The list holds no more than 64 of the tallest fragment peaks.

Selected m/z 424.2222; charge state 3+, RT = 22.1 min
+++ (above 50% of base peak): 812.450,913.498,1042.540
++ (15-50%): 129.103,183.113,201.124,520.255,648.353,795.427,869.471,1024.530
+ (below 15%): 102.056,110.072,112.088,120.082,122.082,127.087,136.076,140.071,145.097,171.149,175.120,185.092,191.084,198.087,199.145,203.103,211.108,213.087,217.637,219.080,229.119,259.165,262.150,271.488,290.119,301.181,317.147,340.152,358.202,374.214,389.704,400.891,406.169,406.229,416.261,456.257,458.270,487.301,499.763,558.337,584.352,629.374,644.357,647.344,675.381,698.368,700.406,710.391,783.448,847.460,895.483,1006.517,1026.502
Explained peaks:
175.120,y1
374.214,y3
301.181,y5²⁺
358.202,y6²⁺
812.450,y7
913.498,y8
1042.540,y9
229.119,b2
698.368,y6-NH3
795.427,y7-NH3
895.483,y8-H2O
1024.530,y9-H2O
211.108,b2-H2O
340.152,b3-H2O
102.056,a1
201.124,a2
112.088,imm R-NH3
Best match: EVETPNARAQR
Match confidence: 0.99
Mods: none
Elemental formula: C51H87N19O19
Calculated mass: 1269.6426 Da
Explained intensity: 53%
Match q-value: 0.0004
Protein's organism: Homo sapiens
Neutral mass: 1269.645 Da
Residues whose order the peaks leave open: E1-V2, A7-R8, A9-Q10

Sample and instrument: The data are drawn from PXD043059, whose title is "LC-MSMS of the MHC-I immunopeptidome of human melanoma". The sample was sourced from Homo sapiens. Sample details: extract: MHC class I immunoprecipitated peptides. Protease treatment was omitted before the peptides were measured. Mass spectrometer: orbitrap.